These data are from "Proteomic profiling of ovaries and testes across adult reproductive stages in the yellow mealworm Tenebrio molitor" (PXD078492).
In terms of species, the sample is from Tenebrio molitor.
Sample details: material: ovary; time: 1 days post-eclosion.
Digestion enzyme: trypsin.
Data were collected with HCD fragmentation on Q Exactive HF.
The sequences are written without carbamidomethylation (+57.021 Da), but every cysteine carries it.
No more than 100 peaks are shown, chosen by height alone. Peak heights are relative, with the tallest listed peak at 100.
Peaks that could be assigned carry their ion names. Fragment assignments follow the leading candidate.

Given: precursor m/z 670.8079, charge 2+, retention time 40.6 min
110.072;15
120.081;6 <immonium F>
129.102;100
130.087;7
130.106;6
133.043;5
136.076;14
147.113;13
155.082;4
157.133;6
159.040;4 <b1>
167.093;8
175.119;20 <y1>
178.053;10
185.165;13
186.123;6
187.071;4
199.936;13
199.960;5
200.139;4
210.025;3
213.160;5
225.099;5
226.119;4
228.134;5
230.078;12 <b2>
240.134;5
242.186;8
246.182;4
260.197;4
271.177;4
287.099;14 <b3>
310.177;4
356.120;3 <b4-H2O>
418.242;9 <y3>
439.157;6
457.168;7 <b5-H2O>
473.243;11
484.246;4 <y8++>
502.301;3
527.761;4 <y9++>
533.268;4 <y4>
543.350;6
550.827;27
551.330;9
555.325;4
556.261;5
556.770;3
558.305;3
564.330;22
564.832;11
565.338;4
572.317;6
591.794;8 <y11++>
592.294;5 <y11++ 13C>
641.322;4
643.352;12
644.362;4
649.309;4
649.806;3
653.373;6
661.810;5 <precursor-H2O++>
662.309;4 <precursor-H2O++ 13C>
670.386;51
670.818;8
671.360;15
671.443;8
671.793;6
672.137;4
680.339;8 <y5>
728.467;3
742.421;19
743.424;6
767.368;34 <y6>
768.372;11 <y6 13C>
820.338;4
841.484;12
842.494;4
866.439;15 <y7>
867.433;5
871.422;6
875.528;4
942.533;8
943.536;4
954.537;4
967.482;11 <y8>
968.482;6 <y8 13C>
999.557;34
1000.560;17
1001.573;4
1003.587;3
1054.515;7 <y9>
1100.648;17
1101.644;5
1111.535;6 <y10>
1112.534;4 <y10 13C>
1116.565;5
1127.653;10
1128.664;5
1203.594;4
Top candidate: [+43.0058]-DAGSTVSFDKDR, 85%
Precursor error: +0.6 ppm | Matched intensity: 23% | Cleavages seen: 10 of 11 | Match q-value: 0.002 | From protein: SHSP domain-containing protein (GEV33_012672, A0A8J6H942) | Location: 63-74 | Order not shown by the fragments: K10-D11